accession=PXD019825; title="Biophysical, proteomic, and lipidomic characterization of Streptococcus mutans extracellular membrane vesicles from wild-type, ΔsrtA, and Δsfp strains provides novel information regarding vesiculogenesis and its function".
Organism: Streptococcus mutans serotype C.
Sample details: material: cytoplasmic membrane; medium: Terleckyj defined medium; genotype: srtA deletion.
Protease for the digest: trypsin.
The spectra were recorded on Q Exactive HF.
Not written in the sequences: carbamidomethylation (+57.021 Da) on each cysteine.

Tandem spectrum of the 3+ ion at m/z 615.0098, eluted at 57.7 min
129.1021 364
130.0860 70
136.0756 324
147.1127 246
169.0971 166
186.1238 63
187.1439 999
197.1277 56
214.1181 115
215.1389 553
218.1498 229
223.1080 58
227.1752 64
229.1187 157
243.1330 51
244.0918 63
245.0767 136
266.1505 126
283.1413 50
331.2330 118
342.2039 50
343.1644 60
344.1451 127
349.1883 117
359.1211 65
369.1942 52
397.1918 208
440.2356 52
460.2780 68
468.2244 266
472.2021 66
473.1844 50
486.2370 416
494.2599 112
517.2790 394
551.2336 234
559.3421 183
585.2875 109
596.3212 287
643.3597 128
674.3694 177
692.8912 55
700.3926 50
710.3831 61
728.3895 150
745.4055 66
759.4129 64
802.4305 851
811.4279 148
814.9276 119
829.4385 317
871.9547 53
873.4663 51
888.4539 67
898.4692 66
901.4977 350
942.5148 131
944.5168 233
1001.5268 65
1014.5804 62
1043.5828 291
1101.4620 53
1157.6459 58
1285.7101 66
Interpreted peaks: 129.1021 -> y_1-H2O | 130.0860 -> y_1-NH3 | 147.1127 -> y_1 | 186.1238 -> int. GK | 187.1439 -> a_2 | 197.1277 -> b_2-H2O | 214.1181 -> int. VN | 215.1389 -> b_2 | 218.1498 -> y_2 | 229.1187 -> int. VE | 243.1330 -> int. EI | 244.0918 -> int. GAD | 331.2330 -> y_3 | 342.2039 -> int. VEI | 344.1451 -> int. DVE | 460.2780 -> y_4 | 559.3421 -> y_5 | 674.3694 -> y_6 | 700.3926 -> a_7 | 710.3831 -> b_7-H2O | 728.3895 -> b_7 | 745.4055 -> y_7 | 802.4305 -> y_8 | 811.4279 -> b_8-H2O | 829.4385 -> b_8 | 901.4977 -> y_9 | 942.5148 -> b_9 | 1014.5804 -> y_10
ID: TLVNGKDTIVGADVEIAK, probability 0.99
Modifications: none
Chemical formula: C80H139N21O28
Monoisotopic mass: 1842.0098 Da
Mass error: -1.2 ppm
Explained intensity: 55%
Cleavages seen: 12 of 17
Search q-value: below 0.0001
From protein: Transporter substrate-binding domain-containing protein (IGS65_004050, A0AAX1K4K2)
Location: 56-73
Taxon: Streptococcus mutans
Neutral mass: 1842.008 Da